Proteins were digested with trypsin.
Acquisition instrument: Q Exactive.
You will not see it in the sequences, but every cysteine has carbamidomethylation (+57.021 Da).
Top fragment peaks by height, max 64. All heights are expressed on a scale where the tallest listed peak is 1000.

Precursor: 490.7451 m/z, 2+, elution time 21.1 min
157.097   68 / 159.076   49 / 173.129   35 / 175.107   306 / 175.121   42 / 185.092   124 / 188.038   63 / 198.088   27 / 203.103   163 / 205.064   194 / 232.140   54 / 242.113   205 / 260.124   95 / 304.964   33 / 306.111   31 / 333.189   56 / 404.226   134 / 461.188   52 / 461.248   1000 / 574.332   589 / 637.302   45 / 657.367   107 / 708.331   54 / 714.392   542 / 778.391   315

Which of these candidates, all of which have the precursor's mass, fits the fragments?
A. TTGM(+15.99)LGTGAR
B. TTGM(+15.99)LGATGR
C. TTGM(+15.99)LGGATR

B; TTGM(+15.99)LGATGR.

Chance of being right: 0.99
Explained peaks: internal TG (159.08); a2 (175.11); y1 (175.12); b2-H2O (185.09); b2 (203.10); internal GM(+15.99) (205.06); y2 (232.14); b3-H2O (242.11); b3 (260.12); internal TGM(+15.99) (306.11); y3 (333.19); y4 (404.23); y5 (461.25); y6 (574.33); y7-CH4SO (657.37); y8-CH4SO (714.39); y8 (778.39)